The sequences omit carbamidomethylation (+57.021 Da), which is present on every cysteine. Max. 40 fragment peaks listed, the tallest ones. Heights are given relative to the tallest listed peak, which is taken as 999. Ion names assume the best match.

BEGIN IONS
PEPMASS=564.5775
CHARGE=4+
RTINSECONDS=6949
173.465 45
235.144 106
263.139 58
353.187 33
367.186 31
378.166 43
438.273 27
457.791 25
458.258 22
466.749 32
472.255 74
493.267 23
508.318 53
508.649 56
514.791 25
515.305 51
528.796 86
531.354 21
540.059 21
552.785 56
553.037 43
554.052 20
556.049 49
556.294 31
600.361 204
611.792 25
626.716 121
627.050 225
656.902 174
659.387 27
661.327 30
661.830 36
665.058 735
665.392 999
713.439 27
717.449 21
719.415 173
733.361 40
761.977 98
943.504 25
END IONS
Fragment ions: y8^2+ = 457.791; y9^2+ +D = 515.305; y11^2+ +AV = 600.361; y12^2+ +L = 656.902; y12^3+ = 438.273; y13^2+ +L = 713.439; y14^2+ +P = 761.977; y14^3+ = 508.318; y17^3+ +QRA = 626.716; y18^3+ +D = 665.058; y19^3+ +Y = 719.415; b2 +VY = 263.139; b3 +D = 378.166; b6 +QRA = 733.361; b6^2+ = 367.186; b8 +PL = 943.504; b8^2+ = 472.255; b9^2+ +L = 528.796; a2 = 235.144; y14^3+ M+1 = 508.649; y17^3+ M+1 = 627.050; y18^3+ M+1 = 665.392
Candidate: VYDQRAPLLAVDRISLAVQK
Confidence: 90%
Modifications: none
Formula: C101H171N29O29
Error: +0.5 ppm
Cleavages seen: 9 of 19
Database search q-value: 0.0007
From protein: Phospholipid-transporting ATPase ABCA3 (Abca3, Q8R420)
Protein's organism: Mus musculus
Neutral mass: 2254.281 Da

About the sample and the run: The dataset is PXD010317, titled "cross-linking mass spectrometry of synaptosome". Species of origin: Mus musculus. Experimental condition: run type: fraction series; strain: C57BL/6; material: cerebellum; extract: synaptosome fraction; treatment: DSSO cross-linking; fraction: SCX fraction 18. The digest was prepared with trypsin. Tandem mass spectra were obtained on LTQ Orbitrap Elite by means of CID fragmentation.